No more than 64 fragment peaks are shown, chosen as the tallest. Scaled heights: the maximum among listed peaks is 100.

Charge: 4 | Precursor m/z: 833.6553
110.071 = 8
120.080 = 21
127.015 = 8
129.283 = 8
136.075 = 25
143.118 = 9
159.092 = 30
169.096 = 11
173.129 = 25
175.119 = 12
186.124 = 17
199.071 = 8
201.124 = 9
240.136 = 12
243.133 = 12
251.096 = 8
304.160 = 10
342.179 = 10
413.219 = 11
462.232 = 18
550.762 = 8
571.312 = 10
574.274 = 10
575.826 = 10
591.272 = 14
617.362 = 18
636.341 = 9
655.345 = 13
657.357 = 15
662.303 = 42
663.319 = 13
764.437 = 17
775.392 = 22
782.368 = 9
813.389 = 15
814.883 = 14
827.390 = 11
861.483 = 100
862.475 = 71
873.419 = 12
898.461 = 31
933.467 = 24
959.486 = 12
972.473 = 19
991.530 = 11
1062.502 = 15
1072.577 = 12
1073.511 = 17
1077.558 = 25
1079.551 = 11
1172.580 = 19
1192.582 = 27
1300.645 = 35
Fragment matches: none made
Best match: no reliable match

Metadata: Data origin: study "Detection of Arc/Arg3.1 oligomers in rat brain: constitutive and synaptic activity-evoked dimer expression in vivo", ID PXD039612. In terms of species, the sample is from Rattus norvegicus. The digest was prepared with trypsin. The instrument was Orbitrap Exploris 480, and the fragmentation method was HCD.